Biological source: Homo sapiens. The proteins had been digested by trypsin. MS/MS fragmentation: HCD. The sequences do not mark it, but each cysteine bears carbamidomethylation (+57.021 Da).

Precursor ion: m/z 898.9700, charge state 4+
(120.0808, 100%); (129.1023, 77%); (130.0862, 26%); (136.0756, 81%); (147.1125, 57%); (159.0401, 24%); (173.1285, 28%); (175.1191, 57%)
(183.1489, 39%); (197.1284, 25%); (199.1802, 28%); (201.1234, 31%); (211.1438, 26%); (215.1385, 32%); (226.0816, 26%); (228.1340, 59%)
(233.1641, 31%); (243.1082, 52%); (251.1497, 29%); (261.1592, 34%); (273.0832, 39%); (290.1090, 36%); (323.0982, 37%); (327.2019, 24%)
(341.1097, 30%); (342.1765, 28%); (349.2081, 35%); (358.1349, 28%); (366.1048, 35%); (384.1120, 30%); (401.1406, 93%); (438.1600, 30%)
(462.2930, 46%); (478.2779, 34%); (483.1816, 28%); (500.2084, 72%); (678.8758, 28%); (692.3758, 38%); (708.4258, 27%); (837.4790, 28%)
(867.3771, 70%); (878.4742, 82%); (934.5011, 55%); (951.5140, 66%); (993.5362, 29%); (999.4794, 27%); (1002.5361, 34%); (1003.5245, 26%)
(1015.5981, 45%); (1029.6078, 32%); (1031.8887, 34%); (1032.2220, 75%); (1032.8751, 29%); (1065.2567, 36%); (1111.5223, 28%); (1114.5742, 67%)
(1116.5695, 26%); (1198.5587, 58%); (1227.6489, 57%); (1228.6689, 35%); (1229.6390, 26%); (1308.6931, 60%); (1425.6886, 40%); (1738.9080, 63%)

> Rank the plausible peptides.
[Carbamyl]-DNQVVQLHPSTVLDHKPEWVLYNEFVLTTK, high, 90%

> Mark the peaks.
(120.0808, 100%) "imm F"; (129.1023, 77%) "y1-18"; (130.0862, 26%) "y1-17"; (136.0756, 81%) "imm Y"; (147.1125, 57%) "y1"; (159.0401, 24%) "b1"; (173.1285, 28%) "int(TV-28)"; (175.1191, 57%) "none"
(183.1489, 39%) "none"; (197.1284, 25%) "int(LT-18)"; (199.1802, 28%) "none"; (201.1234, 31%) "int(TV)"; (211.1438, 26%) "none"; (215.1385, 32%) "int(LT)"; (226.0816, 26%) "none"; (228.1340, 59%) "int(QV)"
(233.1641, 31%) "none"; (243.1082, 52%) "int(NQ)"; (251.1497, 29%) "int(LH)"; (261.1592, 34%) "none"; (273.0832, 39%) "b2"; (290.1090, 36%) "none"; (323.0982, 37%) "none"; (327.2019, 24%) "int(QVV)"
(341.1097, 30%) "none"; (342.1765, 28%) "int(NQV)"; (349.2081, 35%) "y3"; (358.1349, 28%) "none"; (366.1048, 35%) "none"; (384.1120, 30%) "b3-17"; (401.1406, 93%) "b3"; (438.1600, 30%) "none"
(462.2930, 46%) "y4"; (478.2779, 34%) "int(VQLH)"; (483.1816, 28%) "b4-17"; (500.2084, 72%) "b4"; (678.8758, 28%) "none"; (692.3758, 38%) "none"; (708.4258, 27%) "y6"; (837.4790, 28%) "y7"
(867.3771, 70%) "none"; (878.4742, 82%) "none"; (934.5011, 55%) "y8-17"; (951.5140, 66%) "y8"; (993.5362, 29%) "y16-18^2+"; (999.4794, 27%) "none"; (1002.5361, 34%) "y16^2+"; (1003.5245, 26%) "none"
(1015.5981, 45%) "none"; (1029.6078, 32%) "none"; (1031.8887, 34%) "y26^3+"; (1032.2220, 75%) "y26^3+ M+1"; (1032.8751, 29%) "none"; (1065.2567, 36%) "none"; (1111.5223, 28%) "none"; (1114.5742, 67%) "y9"
(1116.5695, 26%) "y18^2+"; (1198.5587, 58%) "none"; (1227.6489, 57%) "y10"; (1228.6689, 35%) "none"; (1229.6390, 26%) "none"; (1308.6931, 60%) "y22^2+"; (1425.6886, 40%) "none"; (1738.9080, 63%) "y14"

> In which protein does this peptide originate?
ATP-dependent RNA helicase DHX15 (DHX15, O43143), residues 715 to 744.

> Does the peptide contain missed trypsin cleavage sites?
No.

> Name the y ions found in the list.
y1, y3, y4, y6, y7, y8, y9, y10, y14, y16, y18, y22 and y26.

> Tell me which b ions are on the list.
b1, b2, b3 and b4.